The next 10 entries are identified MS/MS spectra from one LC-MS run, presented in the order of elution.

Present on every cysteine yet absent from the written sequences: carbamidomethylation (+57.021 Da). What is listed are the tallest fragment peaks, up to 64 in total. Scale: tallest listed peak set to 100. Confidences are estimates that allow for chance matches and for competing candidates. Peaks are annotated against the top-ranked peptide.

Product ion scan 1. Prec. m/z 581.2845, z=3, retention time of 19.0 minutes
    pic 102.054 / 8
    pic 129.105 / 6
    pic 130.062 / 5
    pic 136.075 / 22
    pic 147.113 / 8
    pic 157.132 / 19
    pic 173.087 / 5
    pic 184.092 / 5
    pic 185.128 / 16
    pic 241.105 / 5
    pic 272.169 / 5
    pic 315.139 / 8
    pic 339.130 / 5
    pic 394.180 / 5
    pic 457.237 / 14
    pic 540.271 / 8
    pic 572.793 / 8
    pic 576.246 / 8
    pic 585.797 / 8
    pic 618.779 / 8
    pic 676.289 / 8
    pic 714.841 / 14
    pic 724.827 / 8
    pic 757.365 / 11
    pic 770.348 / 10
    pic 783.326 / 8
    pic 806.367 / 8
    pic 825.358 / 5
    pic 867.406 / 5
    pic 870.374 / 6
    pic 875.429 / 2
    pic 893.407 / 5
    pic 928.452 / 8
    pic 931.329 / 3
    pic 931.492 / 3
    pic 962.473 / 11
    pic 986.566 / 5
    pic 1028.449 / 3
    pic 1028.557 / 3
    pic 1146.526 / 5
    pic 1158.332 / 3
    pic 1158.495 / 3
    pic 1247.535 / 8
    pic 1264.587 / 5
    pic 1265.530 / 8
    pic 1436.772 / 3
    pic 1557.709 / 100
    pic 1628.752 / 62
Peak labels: 1557.709 (y12+), 1628.752 (y13+), 136.075 (immonium Y), 157.132 (a2+), 185.128 (b2+), 457.237 (y3+), 714.841 (y11++), 757.365 (y6+), 770.348 (y12-H2O++), 102.054 (immonium E), 585.797 (y9++), 806.367 (y13-NH3++), 147.113 (y1+), 724.827 (b12++)
Interpretation: LAEEEREKGNEYFK - 99%
Order taken from the database: R6-K8, G9-E11

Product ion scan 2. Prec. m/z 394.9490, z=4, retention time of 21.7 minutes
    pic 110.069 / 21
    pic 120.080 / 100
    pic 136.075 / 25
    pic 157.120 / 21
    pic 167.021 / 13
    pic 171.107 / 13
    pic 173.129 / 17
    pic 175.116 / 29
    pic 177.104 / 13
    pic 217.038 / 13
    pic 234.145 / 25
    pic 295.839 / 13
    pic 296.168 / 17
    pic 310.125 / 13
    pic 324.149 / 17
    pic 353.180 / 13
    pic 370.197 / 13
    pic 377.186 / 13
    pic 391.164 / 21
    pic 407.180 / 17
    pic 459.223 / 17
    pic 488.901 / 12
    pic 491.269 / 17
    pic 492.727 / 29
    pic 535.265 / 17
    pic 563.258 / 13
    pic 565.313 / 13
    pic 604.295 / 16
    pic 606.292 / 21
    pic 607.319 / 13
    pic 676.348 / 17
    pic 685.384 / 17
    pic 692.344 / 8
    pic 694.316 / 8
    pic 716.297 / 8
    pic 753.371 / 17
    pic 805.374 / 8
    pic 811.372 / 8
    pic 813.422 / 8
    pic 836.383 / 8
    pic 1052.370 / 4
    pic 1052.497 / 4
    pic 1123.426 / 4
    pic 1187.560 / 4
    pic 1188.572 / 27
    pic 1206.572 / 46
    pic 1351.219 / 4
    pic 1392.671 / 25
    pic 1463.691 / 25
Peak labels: 120.080 (immonium F), 1206.572 (y11+), 1188.572 (y11-H2O+), 234.145 (y2+), 1463.691 (y13+), 1392.671 (y12+), 110.069 (immonium H), 535.265 (y10++), 753.371 (y6+), 353.180 (b7-H2O++), 377.186 (y6++), 1052.497 (y10-NH3+)
Interpretation: LAWHSAGTFDKESK - 90%
Order taken from the database: S5-T8, F9-E12, S13-K14

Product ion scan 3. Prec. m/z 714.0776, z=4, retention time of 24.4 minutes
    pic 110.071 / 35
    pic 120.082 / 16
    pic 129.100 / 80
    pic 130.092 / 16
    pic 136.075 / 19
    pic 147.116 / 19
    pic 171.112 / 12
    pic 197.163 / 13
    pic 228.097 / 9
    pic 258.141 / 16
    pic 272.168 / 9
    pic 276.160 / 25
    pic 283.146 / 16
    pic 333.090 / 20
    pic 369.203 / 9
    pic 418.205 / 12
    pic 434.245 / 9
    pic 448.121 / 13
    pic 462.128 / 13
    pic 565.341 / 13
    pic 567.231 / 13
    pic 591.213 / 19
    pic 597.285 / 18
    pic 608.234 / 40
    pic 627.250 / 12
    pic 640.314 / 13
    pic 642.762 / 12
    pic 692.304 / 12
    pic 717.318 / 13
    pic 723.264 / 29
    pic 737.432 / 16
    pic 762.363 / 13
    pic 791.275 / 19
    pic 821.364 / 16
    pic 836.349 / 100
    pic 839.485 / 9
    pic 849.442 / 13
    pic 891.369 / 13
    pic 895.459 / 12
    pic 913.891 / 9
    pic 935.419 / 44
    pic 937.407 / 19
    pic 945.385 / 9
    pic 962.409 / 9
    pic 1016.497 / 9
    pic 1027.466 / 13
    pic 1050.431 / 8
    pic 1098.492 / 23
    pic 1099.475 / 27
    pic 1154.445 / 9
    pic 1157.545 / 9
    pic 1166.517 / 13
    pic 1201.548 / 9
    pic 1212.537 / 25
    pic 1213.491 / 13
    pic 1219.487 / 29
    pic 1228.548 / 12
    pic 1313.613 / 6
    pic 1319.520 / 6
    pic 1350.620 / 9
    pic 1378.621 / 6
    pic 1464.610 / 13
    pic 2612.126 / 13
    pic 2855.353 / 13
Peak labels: 836.349 (y7+), 935.419 (y8+), 608.234 (y5+), 110.071 (immonium H), 723.264 (y6+), 1212.537 (y10+), 276.160 (y2+), 1098.492 (y9+), 333.090 (internal-DCG), 136.075 (immonium Y), 591.213 (y5-NH3+), 258.141 (y2-H2O+), 737.432 (b7+), 2612.126 (y23+), 849.442 (b8-NH3+), 1464.610 (y12+), 462.128 (internal-CGDE), 1050.431 (y18-NH3++)
Interpretation: KIGTSIHEVGM[+15.9949]GYDHNYVLDCGDEK - 90%
Order taken from the database: K1-I2, G3-H7, E8-Y13, D14-H15, C21-D23, E24-K25

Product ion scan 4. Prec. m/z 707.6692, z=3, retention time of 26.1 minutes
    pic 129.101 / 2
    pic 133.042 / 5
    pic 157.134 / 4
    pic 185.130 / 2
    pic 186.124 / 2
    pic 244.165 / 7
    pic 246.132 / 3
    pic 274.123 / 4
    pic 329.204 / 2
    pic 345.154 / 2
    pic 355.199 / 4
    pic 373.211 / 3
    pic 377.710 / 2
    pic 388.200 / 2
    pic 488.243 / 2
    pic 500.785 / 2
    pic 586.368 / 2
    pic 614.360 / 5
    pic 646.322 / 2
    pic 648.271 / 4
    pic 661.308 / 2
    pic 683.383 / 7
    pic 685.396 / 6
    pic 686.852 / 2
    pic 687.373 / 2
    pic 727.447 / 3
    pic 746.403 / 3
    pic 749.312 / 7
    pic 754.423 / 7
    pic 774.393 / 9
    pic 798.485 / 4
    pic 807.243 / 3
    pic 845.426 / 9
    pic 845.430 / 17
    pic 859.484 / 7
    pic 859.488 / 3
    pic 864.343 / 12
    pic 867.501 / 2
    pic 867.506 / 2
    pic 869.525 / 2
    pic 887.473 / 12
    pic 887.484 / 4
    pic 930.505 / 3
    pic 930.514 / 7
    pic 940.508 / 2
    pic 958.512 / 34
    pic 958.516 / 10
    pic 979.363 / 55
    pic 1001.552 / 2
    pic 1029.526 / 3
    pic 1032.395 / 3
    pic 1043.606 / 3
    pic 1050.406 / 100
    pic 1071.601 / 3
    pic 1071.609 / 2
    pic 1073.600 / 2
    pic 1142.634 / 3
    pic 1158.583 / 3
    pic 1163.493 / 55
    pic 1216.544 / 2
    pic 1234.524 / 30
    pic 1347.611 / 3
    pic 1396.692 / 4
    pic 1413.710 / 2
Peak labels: 1050.406 (y9+), 979.363 (y8+), 1163.493 (y10+), 1234.524 (y11+), 864.343 (y7+), 887.473 (b7+), 958.516 (b8+), 774.393 (b6+), 859.484 (a7+), 930.514 (a8+), 244.165 (y2+), 749.312 (y6+), 133.042 (immonium C(cam)), 614.360 (b5+), 157.134 (internal-IA-CO), 648.271 (y5+), 274.123 (internal-IC), 355.199 (y3-H2O+), 1347.611 (y12+), 1071.601 (b9+), 373.211 (y3+), 1043.606 (a9+), 746.403 (a6+), 1142.634 (b10+), 1032.395 (y9-H2O+), 940.508 (b8-H2O+), 185.130 (internal-IA), 129.101 (y1-H2O+), 586.368 (a5+), 488.243 (y4+), 686.852 (b12++)
Interpretation: RKDTICIALADDTCDEPK - 99%
Order taken from the database: R1-I5, P17-K18

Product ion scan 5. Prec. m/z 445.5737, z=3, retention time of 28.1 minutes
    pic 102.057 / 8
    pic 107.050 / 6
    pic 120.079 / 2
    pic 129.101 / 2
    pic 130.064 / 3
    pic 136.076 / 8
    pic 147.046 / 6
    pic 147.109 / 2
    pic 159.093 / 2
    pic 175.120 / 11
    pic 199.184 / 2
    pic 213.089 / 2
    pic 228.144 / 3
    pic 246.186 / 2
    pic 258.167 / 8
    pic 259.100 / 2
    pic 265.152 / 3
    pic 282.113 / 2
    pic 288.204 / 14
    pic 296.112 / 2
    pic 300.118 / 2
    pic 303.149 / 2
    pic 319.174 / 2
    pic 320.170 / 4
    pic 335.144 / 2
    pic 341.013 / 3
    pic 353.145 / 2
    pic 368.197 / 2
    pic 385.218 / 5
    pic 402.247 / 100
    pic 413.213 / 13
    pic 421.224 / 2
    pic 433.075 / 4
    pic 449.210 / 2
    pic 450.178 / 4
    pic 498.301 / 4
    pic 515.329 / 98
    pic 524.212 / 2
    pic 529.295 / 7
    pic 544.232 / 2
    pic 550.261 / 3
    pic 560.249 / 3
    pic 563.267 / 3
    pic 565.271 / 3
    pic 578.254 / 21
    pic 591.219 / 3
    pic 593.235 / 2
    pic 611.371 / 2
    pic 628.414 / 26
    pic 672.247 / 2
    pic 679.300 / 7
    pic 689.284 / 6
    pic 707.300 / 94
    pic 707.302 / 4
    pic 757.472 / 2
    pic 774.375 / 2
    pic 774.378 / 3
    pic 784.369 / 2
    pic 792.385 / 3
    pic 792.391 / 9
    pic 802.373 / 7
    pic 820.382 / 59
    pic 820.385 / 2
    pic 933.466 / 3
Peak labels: 402.247 (y3+), 515.329 (y4+), 707.300 (b5+), 820.382 (b6+), 628.414 (y5+), 578.254 (b4+), 288.204 (y2+), 175.120 (y1+), 136.076 (immonium Y), 258.167 (y4++), 679.300 (a5+), 802.373 (b6-H2O+), 689.284 (b5-H2O+), 385.218 (y3-NH3+), 498.301 (y4-NH3+), 320.170 (b2+), 560.249 (b4-H2O+), 792.385 (a6+), 933.466 (b7+), 550.261 (a4+), 421.224 (a3+), 449.210 (b3+), 544.232 (internal-REEE), 303.149 (b2-NH3+)
Interpretation: YREEELLNLR - 99%
Order taken from the database: Y1-R2

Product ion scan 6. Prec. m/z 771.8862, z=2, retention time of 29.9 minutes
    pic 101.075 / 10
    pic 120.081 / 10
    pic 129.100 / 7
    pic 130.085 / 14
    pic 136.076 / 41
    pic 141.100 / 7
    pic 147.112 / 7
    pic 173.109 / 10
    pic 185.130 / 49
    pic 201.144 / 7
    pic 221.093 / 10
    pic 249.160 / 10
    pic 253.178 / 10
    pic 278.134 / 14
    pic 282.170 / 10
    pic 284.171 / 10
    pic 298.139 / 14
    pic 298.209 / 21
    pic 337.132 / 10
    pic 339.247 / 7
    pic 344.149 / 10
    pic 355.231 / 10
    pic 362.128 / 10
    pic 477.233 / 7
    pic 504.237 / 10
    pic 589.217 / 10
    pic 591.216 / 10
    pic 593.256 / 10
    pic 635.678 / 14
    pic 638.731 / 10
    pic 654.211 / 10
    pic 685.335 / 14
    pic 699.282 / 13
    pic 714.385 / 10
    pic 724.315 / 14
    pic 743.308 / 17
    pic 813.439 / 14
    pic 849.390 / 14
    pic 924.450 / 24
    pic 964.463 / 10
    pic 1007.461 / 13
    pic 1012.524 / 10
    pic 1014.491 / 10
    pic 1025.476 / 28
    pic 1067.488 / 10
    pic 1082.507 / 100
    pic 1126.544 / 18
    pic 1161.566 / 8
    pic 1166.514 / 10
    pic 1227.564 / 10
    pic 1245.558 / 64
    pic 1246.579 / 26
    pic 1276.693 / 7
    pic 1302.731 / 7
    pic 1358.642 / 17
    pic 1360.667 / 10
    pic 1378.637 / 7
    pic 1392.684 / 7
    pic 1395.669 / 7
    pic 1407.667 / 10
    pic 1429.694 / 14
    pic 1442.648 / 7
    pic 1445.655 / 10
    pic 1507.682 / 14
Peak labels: 1082.507 (y10+), 1245.558 (y11+), 185.130 (b2+), 136.076 (immonium Y), 1025.476 (y9+), 924.450 (y8+), 298.209 (b3+), 1358.642 (y12+), 130.085 (y1-NH3+), 724.315 (y6+), 1429.694 (y13+), 1007.461 (y9-H2O+), 221.093 (internal-YG), 504.237 (y9-H2O++), 1227.564 (y11-H2O+), 129.100 (y1-H2O+), 147.112 (y1+), 1378.637 (b13-H2O+)
Interpretation: IALYGTTVETTDMK - 99%
Order taken from the database: T7-V8, E9-M13

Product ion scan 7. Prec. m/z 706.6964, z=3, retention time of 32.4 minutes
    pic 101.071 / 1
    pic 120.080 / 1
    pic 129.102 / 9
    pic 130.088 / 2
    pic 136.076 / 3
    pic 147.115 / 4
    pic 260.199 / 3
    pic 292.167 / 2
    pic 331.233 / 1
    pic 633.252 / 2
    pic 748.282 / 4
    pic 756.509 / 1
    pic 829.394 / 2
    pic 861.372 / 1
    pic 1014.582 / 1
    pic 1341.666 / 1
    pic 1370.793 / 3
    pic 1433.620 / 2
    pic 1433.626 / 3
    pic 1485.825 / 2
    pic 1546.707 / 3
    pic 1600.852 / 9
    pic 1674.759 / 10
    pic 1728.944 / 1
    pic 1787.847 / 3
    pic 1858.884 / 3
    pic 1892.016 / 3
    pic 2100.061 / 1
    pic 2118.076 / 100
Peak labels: 2118.076 (prec+), 1674.759 (b14+), 1600.852 (y14+), 129.102 (y1-H2O+), 147.115 (y1+), 748.282 (b6+), 1858.884 (b16+), 1892.016 (y16+), 1370.793 (y12+), 260.199 (y2+), 136.076 (immonium Y), 1787.847 (b15+), 1546.707 (b13+), 1485.825 (y13+), 1433.620 (b12+), 130.088 (y1-NH3+), 633.252 (b5+), 1728.944 (y15+), 331.233 (y3+), 1014.582 (y9+), 756.509 (y7+), 101.071 (immonium Q), 861.372 (b7+)
Interpretation: [-17.0265]-QDYKDDISREEAIQLALK - 99%
Order taken from the database: Q1-D2, S8-R9

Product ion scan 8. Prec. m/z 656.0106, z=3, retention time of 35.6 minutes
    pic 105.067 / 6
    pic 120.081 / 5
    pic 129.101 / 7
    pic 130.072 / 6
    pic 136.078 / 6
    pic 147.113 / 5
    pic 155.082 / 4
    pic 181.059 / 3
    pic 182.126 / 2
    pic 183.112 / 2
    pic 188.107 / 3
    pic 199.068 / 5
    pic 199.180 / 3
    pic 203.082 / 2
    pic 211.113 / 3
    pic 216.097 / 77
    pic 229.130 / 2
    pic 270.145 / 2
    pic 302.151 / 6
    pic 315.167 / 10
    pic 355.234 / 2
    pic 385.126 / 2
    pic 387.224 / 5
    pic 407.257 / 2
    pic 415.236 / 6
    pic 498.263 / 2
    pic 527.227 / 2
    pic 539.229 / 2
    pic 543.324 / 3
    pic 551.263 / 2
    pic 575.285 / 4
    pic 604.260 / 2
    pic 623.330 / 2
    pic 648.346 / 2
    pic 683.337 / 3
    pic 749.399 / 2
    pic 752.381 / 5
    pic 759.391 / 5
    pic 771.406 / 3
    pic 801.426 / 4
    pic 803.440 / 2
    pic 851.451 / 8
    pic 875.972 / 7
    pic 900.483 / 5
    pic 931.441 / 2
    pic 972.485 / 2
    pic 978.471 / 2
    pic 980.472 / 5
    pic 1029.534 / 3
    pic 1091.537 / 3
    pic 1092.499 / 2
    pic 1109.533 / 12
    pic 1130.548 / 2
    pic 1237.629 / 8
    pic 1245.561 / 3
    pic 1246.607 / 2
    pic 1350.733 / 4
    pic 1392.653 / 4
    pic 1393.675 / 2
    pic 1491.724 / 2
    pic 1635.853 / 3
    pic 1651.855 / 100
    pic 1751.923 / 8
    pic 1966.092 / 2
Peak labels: 1651.855 (y14+), 216.097 (b2+), 1109.533 (y9+), 315.167 (b3+), 851.451 (y7+), 1237.629 (y10+), 129.101 (y1-H2O+), 875.972 (y15++), 302.151 (internal-PGF), 415.236 (internal-PGFL), 752.381 (y6+), 199.068 (b2-NH3+), 147.113 (y1+), 120.081 (immonium F), 155.082 (internal-PG), 1350.733 (y11+), 1091.537 (y9-H2O+), 188.107 (a2+), 749.399 (y12++), 623.330 (y5+), 1092.499 (y9-NH3+)
Interpretation: SQVPGFLKEEVETDFIK - 99%
Order taken from the database: S1-Q2, P4-G5, T13-I16

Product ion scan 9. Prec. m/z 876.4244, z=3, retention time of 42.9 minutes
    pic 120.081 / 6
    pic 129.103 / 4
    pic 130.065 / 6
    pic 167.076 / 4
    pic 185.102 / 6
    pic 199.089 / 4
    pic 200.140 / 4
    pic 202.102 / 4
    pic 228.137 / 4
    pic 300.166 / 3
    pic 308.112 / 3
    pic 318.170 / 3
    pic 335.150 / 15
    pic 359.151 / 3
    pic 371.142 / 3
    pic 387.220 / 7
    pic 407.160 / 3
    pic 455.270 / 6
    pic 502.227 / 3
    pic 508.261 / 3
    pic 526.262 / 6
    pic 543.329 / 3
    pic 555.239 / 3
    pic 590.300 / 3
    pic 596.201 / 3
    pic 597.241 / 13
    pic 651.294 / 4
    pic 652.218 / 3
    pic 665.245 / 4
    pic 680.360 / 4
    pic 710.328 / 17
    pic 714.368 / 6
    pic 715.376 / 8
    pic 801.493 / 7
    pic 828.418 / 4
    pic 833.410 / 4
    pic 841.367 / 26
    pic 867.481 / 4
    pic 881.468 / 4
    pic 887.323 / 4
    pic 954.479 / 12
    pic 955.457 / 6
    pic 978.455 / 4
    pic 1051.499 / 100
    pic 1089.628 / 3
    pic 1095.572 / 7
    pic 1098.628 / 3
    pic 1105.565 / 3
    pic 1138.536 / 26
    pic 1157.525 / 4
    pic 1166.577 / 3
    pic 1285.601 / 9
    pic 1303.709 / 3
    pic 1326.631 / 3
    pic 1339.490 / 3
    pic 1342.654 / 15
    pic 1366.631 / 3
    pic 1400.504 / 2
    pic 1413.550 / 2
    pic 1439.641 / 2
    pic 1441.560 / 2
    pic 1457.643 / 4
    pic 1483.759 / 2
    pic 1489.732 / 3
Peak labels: 1051.499 (y8+), 1138.536 (y9+), 841.367 (y6+), 710.328 (y5+), 335.150 (y2+), 1342.654 (b13+), 597.241 (y4+), 1285.601 (y10+), 455.270 (internal-PLML), 526.262 (y8++), 120.081 (immonium F), 867.481 (b8+), 1457.643 (y12+), 1489.732 (b14+), 1439.641 (y12-H2O+)
Interpretation: GKPLTQEISESGDFSPLMLFDCR - 90%
Order taken from the database: G1-I8, S9-S11, G12-D13, P16-L17, F20-D21, C22-R23

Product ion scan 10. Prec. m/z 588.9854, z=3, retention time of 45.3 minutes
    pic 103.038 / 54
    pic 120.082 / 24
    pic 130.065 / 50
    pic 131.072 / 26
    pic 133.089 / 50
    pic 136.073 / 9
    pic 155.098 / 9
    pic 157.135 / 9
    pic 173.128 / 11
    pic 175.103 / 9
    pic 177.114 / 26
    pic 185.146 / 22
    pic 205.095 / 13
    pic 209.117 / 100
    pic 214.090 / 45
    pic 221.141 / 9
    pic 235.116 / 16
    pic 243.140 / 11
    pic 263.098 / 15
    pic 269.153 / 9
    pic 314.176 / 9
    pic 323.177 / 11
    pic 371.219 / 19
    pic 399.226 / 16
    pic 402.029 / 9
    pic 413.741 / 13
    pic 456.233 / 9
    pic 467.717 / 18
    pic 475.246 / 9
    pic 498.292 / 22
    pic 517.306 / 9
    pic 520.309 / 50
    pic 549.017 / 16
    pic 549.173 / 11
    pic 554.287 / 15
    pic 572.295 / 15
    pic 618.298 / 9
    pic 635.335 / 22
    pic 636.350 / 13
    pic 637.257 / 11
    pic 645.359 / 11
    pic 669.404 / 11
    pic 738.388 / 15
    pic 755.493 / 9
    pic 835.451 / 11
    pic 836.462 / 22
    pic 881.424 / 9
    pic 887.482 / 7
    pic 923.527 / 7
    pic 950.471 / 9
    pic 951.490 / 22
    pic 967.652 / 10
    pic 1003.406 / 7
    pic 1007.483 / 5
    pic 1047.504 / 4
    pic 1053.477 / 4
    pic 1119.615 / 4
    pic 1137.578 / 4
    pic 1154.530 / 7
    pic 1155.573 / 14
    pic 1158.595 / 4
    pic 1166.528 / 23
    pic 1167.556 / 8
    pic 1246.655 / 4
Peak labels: 520.309 (y4+), 120.082 (immonium F), 635.335 (y5+), 498.292 (b5+), 399.226 (b4+), 835.451 (y7+), 950.471 (y8+), 136.073 (immonium Y), 157.135 (a2+), 618.298 (y5-NH3+)
Interpretation: LADVVLGFDSLDPYLK - 90%
Order taken from the database: L1-V4, L6-F8, S10-L11, P13-K16

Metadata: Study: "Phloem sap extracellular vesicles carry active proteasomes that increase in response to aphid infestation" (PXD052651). The sample was prepared from Cucumis melo var. momordica. Phloem sap EVs purified, processed by automated SP3 on carboxylate magnetic beads, trypsin digested; nanoLC C18 60 min gradient on TripleTOF 6600plus, data-dependent acquisition. Sample conditions: material: phloem sap extracellular vesicles. Proteolytic enzyme: trypsin. The instrument was TripleTOF 5600.